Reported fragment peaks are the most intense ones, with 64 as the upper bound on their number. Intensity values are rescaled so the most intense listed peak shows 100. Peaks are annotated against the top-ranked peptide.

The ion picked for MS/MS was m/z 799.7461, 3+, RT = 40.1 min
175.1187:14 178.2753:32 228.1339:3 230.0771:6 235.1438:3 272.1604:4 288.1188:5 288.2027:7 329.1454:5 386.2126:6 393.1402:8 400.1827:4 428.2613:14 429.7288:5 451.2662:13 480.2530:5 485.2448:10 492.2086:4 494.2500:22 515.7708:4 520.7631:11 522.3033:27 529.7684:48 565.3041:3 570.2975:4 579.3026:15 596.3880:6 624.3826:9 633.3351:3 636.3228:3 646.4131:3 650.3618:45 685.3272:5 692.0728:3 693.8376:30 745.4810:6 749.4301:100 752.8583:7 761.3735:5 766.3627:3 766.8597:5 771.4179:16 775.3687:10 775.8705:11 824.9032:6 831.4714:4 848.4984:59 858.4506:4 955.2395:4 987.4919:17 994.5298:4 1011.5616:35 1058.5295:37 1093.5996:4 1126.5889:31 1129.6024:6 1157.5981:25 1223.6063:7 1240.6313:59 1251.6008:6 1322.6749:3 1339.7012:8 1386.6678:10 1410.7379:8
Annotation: 749.4301 (y6); 1240.6313 (y10); 848.4984 (y7); 529.7684 (b9++); 650.3618 (y5); 1058.5295 (b9); 1011.5616 (y8); 1126.5889 (y9); 693.8376 (b12++); 522.3033 (y4); 1157.5981 (b10); 494.2500 (b8++); 987.4919 (b8); 771.4179 (b6); 579.3026 (b10++); 428.2613 (b3); 175.1187 (y1); 451.2662 (y3); 520.7631 (b9-H2O++); 775.8705 (b13++ iso1); 775.3687 (b13++); 485.2448 (b8-H2O++); 1386.6678 (b12); 624.3826 (b5); 393.1402 (int NDY); 1339.7012 (y11); 1410.7379 (y12); 288.2027 (y2); 1223.6063 (y10-NH3); 386.2126 (b6++); 1129.6024 (a10); 230.0771 (int ND); 596.3880 (a5); 824.9032 (b14++); 429.7288 (b7++); 329.1454 (int VND); 766.8597 (b13-NH3++); 685.3272 (b12-NH3++); 288.1188 (int SEA); 858.4506 (b7); 492.2086 (int VNDY); 994.5298 (y8-NH3); 570.2975 (b10-H2O++); 272.1604 (b2); 1093.5996 (b10-CH4SO); 400.1827 (int AVND); 831.4714 (y7-NH3); 766.3627 (b13-H2O++); 636.3228 (b11++); 1322.6749 (y11-NH3); 633.3351 (y5-NH3); 228.1339 (int VQ)
Top hit: TK[Acetyl]RPVM[Oxidation]SEAVNDYVVQAYIR 55%; or [Acetyl]-TKRPVM[Oxidation]SEAVNDYVVQAYIR 35%
Same sequence; the site is what is uncertain.
Source protein: DNA replication licensing factor MCM7 (MCM7, P38132)
Residues: 647-666

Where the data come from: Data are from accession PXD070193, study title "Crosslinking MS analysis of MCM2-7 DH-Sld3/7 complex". The material is from Saccharomyces cerevisiae. Sample conditions: run type: fraction series; material: purified MCM2-7 double hexamer-Sld3/Sld7 protein complex; treatment: BS3 crosslinking; dose: 5 mM BS3; extract: tryptic peptides, size exclusion enriched crosslinked peptides; fraction: SEC fraction 7. The protease used was trypsin. The measurements were made on Orbitrap Fusion Lumos.